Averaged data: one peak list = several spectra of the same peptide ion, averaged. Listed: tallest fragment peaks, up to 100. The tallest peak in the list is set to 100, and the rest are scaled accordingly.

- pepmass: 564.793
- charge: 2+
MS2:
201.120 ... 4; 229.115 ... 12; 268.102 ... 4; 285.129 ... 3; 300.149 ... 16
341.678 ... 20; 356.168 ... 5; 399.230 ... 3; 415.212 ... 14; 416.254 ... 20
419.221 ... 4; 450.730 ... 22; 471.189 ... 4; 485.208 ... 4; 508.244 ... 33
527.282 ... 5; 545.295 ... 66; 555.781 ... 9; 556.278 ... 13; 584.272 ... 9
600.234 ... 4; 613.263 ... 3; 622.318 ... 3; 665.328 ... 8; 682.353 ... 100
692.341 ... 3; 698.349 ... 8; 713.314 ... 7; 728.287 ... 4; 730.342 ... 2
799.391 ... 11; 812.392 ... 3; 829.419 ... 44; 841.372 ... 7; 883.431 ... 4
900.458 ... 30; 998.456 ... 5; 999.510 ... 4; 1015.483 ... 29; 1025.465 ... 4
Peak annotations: 201.12 = a2, 229.12 = b2, 285.13 = FH internal, 300.15 = b3, 341.68 = y5^2, 356.17 = AFH internal, 399.23 = y3-NH3, 415.21 = y6^2, 416.25 = y3, 450.73 = y7^2, 471.19 = DAFH internal, 485.21 = AFHE internal, 508.24 = y8^2, 527.28 = y4-H2O, 545.30 = y4, 555.78 = precursor-H2O^2, 556.28 = precursor-NH3^2, 584.27 = b5, 665.33 = y5-NH3, 682.35 = y5, 713.31 = b6, 812.39 = y6-NH3, 829.42 = y6, 841.37 = b7, 883.43 = y7-NH3, 900.46 = y7, 998.46 = y8-NH3, 1015.48 = y8
Candidate peptides: {"LDAFHEQLR": "99%"}
Monoisotopic mass: 1127.5724 Da; Share of listed intensity explained: 90%

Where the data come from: The analysed material came from Zea mays. Fragmentation | CID.